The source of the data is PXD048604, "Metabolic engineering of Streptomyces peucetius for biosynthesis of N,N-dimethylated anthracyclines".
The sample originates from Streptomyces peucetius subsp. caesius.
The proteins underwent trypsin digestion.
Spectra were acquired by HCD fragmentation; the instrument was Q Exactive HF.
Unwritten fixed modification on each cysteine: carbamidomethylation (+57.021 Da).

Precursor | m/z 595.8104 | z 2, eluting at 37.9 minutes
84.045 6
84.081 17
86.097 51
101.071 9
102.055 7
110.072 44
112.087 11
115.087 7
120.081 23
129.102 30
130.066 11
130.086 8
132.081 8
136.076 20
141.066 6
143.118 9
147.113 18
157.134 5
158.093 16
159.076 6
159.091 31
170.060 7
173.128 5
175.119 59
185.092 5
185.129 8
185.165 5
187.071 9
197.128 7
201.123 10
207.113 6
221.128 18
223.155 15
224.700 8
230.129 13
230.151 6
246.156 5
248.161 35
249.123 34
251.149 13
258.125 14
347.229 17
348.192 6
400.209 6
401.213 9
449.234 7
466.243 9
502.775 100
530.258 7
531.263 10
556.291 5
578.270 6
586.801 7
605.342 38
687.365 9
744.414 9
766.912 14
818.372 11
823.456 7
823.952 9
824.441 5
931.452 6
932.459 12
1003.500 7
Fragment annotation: 112.087 Imm-R-NH3 | 120.081 Imm-F | 158.093 y1-NH3 | 159.076 a2 | 159.091 Imm-W | 175.119 y1 | 187.071 b2 | 400.209 internal GWR | 502.775 y8 2+ | 586.801 p-H2O 2+ | 605.342 y5 | 744.414 y6-NH3
ID: ADGWRPVFSR (very likely)
Chemical formula: C54H79N17O14
Backbone bonds with an ion: 3 of 9
Taxon: Streptomyces peucetius
Observed mass: 1189.606 Da